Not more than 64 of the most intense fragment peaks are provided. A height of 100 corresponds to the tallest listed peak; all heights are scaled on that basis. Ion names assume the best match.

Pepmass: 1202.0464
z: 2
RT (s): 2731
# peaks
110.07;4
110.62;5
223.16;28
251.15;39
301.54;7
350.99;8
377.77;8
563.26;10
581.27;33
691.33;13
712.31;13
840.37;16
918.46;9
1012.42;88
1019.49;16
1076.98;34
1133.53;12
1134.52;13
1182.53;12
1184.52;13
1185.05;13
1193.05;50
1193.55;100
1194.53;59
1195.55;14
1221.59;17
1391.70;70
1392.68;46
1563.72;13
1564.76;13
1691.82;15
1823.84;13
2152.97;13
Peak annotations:
563.26 y4
691.33 y5 +Q
918.46 y8 +GAV
1019.49 y9 +T
1221.59 y11 +AM
1391.70 y13 +GL
1563.72 y15 +GD
1691.82 y17 +GA
2152.97 y22
1076.98 y22(2+)
1133.53 y23(2+) +I
251.15 b2 +HI
581.27 b6
712.31 b7 +M
840.37 b9 +GA
1012.42 b11 +GD
1182.53 b13 +GL
1823.84 b20-17
223.16 a2
1193.05 precursor-18(2+)
1193.55 precursor-17(2+)
110.07 Imm-H
Proposed sequence: HIGSGEMGAGDGLAMTGAVQEQMR
P(correct): 0.90
Mods: none | Formula: C96H159N31O35S3 | Theoretical neutral mass: 2402.0777 Da | Error: +0.2 ppm | Explained intensity: 76% | Protein match: CDC42 small effector protein 1 (CDC42SE1, Q9NRR8) | Species: Homo sapiens | Neutral mass: 2402.078 Da

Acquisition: The sample comes from Homo sapiens. Spectra were acquired by HCD fragmentation.